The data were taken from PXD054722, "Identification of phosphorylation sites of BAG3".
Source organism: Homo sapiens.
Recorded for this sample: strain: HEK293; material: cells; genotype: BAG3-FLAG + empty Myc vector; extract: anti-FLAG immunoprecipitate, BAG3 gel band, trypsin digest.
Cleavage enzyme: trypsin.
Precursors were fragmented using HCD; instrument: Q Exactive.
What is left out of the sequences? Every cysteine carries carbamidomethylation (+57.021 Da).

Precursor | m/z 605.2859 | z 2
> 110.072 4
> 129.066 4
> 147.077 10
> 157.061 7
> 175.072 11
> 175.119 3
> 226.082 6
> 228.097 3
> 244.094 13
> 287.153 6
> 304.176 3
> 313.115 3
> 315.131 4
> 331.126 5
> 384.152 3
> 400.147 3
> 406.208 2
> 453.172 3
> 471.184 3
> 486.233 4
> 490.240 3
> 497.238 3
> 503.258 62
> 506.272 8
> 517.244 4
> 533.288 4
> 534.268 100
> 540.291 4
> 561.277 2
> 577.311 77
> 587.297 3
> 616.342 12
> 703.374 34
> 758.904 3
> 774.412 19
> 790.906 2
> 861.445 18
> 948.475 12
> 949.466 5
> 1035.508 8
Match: SSSSSASLPSSGR
Confidence: strong
Elemental formula: C46H80N16O22
Cleavages seen: 9 of 12
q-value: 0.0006
Source protein: BAG family molecular chaperone regulator 3 (BAG3, O95817)
Location: 181-193
Measured neutral mass: 1208.557 Da
Stretches of unproven order: S10-G12
Peak annotations: {"175.119": "y1 +R", "406.208": "y4 +SSG", "503.258": "y5 +P", "616.342": "y6 +L", "703.374": "y7 +S", "774.412": "y8 +A", "861.445": "y9 +S", "948.475": "y10 +S", "1035.508": "y11 +S", "175.072": "b2 +SS", "486.233": "y5-17", "157.061": "b2-18", "244.094": "b3-18", "331.126": "b4-18", "147.077": "a2"}